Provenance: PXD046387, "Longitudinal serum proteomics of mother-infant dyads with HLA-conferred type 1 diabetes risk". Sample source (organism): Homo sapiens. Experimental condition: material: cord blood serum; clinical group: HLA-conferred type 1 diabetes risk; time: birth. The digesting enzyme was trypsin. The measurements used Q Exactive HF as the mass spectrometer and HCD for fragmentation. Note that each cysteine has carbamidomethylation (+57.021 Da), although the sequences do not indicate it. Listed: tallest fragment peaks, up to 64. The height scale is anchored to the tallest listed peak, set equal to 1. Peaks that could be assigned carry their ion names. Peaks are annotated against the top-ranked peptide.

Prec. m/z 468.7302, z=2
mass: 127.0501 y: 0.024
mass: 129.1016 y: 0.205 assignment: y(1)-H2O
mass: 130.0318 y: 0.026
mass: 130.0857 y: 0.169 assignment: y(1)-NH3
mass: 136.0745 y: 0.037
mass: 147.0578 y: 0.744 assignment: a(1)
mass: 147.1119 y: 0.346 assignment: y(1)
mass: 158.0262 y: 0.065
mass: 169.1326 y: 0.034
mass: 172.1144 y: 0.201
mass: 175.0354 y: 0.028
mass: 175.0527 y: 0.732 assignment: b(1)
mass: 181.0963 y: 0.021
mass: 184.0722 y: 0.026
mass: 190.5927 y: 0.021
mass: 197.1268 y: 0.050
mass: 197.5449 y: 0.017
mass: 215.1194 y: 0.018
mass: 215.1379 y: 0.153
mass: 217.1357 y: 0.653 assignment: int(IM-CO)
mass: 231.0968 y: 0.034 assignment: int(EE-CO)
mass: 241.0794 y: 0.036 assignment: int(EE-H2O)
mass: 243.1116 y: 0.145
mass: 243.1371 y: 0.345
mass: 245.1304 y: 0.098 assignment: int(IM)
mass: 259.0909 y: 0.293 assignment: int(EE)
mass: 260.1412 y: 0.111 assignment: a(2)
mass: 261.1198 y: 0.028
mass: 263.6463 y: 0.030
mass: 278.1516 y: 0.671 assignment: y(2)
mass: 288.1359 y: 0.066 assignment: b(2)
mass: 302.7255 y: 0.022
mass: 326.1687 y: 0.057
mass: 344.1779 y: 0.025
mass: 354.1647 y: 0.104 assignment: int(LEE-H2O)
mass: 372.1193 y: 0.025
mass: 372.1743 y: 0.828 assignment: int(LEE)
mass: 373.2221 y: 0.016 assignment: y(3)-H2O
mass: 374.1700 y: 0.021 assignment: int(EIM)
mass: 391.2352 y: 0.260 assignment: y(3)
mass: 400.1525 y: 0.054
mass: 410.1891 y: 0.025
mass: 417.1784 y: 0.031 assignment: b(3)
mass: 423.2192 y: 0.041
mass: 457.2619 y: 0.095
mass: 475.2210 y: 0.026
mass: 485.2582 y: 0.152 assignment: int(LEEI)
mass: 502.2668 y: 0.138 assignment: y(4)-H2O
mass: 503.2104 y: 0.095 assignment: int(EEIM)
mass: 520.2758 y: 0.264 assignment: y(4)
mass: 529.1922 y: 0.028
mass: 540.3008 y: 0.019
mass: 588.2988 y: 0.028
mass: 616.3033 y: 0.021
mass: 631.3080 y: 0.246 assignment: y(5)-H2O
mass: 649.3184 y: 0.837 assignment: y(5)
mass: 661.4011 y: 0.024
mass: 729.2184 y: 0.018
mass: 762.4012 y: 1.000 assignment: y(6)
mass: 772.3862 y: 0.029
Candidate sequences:
1. [+43.0058]-MLEEIMK - 0.90
Modifications: carbamylation on the N-terminus
Theoretical neutral mass: 935.4456 Da
Error: +0.2 ppm
Bond coverage: 6 of 6
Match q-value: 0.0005
Protein: Fibrinogen gamma chain (FGG, P02679)
Residues: 115-121
Taxon: Homo sapiens